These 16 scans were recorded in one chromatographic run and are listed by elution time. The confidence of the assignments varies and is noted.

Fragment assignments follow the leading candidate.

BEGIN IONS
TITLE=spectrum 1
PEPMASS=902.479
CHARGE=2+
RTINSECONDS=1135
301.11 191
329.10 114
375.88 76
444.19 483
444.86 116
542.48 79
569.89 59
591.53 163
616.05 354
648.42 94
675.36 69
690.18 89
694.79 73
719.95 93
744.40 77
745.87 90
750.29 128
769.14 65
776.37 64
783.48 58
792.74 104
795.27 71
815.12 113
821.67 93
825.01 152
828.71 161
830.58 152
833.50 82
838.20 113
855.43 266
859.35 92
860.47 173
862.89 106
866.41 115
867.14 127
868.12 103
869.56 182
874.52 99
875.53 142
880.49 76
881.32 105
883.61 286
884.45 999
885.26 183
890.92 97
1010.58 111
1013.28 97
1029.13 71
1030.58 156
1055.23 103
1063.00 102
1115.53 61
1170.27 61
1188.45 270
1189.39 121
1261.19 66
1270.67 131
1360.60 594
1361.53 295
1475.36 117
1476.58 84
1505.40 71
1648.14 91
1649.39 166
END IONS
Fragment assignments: none made
Putative peptide: none found

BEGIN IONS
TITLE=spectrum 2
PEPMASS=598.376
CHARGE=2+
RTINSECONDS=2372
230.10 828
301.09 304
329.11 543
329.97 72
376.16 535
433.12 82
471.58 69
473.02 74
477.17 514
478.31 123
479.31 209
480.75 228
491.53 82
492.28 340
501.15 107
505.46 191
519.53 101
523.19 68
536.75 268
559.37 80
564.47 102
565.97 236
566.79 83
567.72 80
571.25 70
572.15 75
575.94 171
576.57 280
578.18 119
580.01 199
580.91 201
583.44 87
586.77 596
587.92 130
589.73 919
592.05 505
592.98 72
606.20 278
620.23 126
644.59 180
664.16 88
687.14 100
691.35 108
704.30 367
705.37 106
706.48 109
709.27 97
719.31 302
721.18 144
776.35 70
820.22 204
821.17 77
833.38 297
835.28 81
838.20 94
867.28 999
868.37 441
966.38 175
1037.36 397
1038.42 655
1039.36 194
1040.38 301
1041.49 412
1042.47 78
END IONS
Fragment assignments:
376.16 y(1)
691.35 y(4)
301.09 b(1)
606.20 b(4)
719.31 b(5)
820.22 b(6)
572.15 y(3)-H2O
477.17 y(2) or a(3)
589.73 prec-H2O++
821.17 b(6) M+1
Putative peptide: (tmt)-AGFTITK(tmt) 0.70; alternatively anything else 0.30

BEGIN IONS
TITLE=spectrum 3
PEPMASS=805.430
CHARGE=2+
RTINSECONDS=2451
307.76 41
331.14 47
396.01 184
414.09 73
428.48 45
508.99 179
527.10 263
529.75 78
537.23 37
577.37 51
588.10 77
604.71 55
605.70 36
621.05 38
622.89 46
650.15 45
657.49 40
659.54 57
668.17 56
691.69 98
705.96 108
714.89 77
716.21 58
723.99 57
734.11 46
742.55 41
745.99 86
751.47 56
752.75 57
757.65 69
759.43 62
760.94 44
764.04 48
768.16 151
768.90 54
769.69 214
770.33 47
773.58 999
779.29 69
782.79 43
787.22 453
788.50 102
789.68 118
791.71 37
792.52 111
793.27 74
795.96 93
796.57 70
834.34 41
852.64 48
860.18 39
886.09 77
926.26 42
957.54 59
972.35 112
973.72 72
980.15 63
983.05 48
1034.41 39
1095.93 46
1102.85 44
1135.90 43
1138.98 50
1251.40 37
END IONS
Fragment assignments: none made
Putative peptide: unknown

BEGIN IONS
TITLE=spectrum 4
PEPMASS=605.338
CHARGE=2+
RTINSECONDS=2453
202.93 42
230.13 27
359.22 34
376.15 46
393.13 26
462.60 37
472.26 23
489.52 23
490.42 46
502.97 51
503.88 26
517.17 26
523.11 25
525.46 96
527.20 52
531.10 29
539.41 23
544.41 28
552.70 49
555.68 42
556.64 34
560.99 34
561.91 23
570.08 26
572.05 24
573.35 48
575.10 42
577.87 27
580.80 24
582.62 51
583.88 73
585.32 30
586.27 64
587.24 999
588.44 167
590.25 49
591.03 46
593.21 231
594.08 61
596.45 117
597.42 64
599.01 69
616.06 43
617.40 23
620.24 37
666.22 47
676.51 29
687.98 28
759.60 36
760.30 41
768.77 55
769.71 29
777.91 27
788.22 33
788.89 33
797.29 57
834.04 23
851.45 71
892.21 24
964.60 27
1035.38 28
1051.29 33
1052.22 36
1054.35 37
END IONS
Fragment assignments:
359.22 y(3)
472.26 y(4)
851.45 b(5)
964.60 b(6)
596.45 prec-H2O++
Putative peptide: (tmt)-TDEYLLAR 0.35; alternatively (tmt)-EDLTYALR 0.05; alternatively anything else 0.60
Another sequence also explains some of the peaks.

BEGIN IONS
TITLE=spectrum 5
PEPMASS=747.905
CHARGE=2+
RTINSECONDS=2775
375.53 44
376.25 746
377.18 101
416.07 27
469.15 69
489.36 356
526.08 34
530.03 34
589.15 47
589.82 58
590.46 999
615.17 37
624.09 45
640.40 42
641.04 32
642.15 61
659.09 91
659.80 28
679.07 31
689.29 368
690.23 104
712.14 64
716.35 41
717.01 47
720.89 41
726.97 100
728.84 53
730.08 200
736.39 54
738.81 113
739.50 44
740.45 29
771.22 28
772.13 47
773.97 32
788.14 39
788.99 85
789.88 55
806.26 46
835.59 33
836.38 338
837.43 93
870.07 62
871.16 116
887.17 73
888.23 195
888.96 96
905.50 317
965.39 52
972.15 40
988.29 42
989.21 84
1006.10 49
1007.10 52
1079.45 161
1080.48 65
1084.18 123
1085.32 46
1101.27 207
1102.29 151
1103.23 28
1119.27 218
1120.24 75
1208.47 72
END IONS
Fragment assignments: none made
Putative peptide: none found

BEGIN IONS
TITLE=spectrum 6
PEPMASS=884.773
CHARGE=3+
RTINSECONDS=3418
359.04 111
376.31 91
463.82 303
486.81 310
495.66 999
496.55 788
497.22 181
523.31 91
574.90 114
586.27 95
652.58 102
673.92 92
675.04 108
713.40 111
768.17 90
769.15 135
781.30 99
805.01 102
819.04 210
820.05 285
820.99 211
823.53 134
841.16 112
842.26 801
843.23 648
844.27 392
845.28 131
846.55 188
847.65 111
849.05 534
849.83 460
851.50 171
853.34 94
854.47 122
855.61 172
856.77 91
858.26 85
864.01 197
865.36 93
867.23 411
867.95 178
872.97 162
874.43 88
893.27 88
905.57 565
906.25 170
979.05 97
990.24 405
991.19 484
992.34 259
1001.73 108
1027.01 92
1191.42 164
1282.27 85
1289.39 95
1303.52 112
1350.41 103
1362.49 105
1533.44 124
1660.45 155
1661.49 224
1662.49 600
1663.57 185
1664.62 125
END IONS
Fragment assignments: none made
Putative peptide: unknown

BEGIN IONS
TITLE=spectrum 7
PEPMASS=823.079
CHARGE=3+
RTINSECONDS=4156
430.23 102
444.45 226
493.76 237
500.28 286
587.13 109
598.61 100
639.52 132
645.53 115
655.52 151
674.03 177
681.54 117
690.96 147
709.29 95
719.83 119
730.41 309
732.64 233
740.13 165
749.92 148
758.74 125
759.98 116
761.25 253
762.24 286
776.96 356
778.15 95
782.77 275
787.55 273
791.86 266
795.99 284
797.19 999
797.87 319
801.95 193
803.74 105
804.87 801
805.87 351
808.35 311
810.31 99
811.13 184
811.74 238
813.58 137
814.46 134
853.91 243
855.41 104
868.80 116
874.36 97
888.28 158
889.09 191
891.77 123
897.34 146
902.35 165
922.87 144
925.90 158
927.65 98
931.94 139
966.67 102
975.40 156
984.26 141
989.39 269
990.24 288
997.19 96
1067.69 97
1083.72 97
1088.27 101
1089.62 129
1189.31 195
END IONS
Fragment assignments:
500.28 y(4)
587.13 y(5)
761.25 y(7)
874.36 y(8)
989.39 y(9)
493.76 b(6)++
797.19 b(11)++
853.91 b(12)++
897.34 b(13)++
430.23 a(2)
Putative peptide: (tmt)-EVYEHVYETVDISSSPEVR 0.95

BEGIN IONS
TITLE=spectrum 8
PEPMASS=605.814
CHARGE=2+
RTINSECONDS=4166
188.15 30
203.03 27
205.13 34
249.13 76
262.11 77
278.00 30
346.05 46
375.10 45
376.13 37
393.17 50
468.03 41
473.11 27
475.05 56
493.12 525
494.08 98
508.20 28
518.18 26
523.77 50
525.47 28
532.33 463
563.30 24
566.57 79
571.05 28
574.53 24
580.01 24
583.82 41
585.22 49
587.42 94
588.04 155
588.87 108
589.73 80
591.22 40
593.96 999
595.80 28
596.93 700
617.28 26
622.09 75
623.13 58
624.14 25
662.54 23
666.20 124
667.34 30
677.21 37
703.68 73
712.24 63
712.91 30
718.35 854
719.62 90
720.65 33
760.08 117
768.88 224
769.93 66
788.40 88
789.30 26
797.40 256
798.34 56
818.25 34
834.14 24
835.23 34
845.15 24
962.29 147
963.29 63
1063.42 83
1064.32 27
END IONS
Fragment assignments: none made
Putative peptide: not identified

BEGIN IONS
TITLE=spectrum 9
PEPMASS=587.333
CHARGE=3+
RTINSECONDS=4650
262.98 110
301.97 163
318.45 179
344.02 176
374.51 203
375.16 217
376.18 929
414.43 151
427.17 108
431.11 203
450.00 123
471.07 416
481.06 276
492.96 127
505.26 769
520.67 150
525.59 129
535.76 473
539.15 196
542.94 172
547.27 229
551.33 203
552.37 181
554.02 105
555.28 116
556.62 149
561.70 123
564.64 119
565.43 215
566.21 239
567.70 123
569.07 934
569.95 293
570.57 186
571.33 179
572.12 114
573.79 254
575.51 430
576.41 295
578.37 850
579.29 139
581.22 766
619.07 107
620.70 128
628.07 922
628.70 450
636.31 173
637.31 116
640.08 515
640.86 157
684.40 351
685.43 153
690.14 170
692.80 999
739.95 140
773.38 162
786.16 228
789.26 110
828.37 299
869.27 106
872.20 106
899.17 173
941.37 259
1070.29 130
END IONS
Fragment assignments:
376.18 y(1)
505.26 y(2)
828.37 b(5)
471.07 b(6)++
535.76 b(7)++
628.07 b(9)++
692.80 b(10)++
581.22 prec-H2O+++
Putative peptide: (tmt)-LENELLENAEK(tmt) 0.85; alternatively anything else 0.15

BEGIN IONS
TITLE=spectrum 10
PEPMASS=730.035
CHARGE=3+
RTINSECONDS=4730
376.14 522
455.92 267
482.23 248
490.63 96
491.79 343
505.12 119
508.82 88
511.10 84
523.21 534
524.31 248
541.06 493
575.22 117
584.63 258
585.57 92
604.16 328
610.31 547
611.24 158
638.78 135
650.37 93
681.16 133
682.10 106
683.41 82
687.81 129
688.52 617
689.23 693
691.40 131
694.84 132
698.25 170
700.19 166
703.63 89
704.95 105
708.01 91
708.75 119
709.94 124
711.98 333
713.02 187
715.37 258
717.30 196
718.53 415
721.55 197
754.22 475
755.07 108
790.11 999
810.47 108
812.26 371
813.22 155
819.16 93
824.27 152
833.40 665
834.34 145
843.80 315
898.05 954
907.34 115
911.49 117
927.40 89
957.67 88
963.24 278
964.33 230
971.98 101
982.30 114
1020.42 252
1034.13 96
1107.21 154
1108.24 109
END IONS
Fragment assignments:
376.14 y(1)
523.21 y(2)
610.31 y(3)
681.16 y(4)
812.26 y(5)
911.49 y(6)
721.55 y(11)++
963.24 b(7)
575.22 b(9)++
689.23 b(11)++
754.22 b(12)++
790.11 b(13)++
833.40 b(14)++
508.82 b(8)-H2O++
824.27 b(14)-H2O++
898.05 b(15)-H2O++
524.31 y(2) M+1
611.24 y(3) M+1
813.22 y(5) M+1
Putative peptide: (tmt)-ETADTDTADQVMASFK(tmt) 0.90

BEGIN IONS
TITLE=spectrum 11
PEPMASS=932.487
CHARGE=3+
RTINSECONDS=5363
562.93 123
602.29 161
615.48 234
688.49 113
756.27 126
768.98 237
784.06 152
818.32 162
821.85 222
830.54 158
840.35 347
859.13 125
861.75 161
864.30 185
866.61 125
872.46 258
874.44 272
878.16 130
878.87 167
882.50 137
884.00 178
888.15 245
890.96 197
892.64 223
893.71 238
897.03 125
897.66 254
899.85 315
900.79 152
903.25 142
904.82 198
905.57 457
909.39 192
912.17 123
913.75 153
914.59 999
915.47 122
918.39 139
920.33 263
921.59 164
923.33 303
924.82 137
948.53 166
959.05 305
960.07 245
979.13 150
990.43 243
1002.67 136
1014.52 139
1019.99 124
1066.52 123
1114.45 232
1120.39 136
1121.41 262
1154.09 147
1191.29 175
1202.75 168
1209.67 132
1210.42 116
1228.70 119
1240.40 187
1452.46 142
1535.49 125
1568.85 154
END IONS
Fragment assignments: none made
Putative peptide: unidentified

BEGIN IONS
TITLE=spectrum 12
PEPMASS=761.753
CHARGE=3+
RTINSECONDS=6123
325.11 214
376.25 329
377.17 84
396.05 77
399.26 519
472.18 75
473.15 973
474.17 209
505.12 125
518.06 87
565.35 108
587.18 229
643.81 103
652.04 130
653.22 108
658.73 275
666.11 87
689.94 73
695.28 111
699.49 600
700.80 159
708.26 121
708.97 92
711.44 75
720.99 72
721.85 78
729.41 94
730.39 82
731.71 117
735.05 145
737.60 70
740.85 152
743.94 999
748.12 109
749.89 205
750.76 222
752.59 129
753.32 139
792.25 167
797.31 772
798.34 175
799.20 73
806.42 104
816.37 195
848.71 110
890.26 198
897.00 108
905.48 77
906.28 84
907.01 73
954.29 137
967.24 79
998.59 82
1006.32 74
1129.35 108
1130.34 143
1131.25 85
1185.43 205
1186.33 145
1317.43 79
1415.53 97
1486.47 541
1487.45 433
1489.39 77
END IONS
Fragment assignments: none made
Putative peptide: none found

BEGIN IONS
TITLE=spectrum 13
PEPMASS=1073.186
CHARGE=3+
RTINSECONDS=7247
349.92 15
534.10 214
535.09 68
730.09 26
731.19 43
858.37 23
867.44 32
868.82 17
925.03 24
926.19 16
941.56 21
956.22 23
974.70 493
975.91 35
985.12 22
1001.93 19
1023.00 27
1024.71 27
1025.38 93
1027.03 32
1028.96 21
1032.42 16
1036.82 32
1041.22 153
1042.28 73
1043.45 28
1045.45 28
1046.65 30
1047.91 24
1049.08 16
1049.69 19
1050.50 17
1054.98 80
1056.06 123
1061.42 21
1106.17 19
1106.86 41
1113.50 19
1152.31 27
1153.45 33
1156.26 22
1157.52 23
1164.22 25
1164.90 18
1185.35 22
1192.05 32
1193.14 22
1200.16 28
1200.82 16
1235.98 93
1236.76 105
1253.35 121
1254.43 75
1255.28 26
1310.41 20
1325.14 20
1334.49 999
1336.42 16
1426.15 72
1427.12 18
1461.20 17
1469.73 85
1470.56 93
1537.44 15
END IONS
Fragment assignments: none made
Putative peptide: no peptide assigned

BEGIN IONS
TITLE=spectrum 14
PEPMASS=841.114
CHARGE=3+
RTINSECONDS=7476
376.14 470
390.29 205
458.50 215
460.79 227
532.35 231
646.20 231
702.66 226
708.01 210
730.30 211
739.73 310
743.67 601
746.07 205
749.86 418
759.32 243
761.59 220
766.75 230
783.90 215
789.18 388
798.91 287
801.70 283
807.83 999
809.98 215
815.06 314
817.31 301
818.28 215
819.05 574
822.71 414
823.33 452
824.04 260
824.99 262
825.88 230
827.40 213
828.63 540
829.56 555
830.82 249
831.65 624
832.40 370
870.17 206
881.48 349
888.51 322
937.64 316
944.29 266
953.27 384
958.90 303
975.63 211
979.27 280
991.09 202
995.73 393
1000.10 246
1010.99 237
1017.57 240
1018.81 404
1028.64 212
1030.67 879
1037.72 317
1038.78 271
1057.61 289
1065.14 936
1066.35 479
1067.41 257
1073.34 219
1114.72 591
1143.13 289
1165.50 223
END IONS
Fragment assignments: none made
Putative peptide: not identified

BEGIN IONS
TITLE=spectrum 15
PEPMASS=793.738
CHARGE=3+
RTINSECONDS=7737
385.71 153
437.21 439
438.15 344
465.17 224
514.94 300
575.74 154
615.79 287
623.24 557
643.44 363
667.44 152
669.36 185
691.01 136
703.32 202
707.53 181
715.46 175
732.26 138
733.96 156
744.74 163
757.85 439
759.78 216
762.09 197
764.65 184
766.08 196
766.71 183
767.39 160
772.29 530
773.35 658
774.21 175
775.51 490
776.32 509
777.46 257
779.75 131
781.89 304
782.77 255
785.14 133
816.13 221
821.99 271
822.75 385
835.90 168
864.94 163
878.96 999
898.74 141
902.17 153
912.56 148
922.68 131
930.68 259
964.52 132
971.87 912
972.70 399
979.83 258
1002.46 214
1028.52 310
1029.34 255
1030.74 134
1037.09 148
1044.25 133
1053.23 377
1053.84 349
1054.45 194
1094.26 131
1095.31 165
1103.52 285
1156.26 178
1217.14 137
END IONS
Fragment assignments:
437.21 y(3)
623.24 y(4)
1028.52 b(8)
643.44 b(10)++
822.75 b(14)++
878.96 b(15)++
971.87 b(16)++
1053.23 b(17)++
775.51 y(6)-H2O
669.36 b(5)-H2O
1029.34 b(8) M+1
Putative peptide: (tmt)-SGDVVELVQEGDEGLWYVR 0.90

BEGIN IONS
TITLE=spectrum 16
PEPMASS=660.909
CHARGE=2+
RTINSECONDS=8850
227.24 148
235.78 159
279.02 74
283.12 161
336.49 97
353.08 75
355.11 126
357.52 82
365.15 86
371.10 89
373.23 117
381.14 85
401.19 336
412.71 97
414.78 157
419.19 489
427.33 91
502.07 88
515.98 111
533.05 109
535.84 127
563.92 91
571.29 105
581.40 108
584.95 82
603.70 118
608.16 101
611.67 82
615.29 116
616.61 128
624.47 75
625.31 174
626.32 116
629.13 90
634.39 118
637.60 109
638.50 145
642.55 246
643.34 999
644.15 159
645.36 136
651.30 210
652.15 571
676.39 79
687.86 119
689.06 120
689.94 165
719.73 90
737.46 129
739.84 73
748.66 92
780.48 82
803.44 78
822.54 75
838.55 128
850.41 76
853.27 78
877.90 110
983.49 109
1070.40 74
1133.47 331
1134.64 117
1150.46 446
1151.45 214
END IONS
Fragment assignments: none made
Putative peptide: no peptide assigned

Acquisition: Source organism: Homo sapiens. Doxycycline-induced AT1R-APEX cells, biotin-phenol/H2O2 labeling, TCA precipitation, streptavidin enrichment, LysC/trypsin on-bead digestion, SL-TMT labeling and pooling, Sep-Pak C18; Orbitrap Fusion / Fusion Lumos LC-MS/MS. The sample: material: cells (streptavidin-enriched proximity-labeled proteins); genotype: doxycycline-inducible AT1R-APEX overexpression; extract: biotin-streptavidin enrichment; method: TMT multiplexed labeling, Orbitrap. Protein cleavage by trypsin. Fragmentation | CID. Low-resolution MS/MS; allow 0.5 m/z on fragment masses.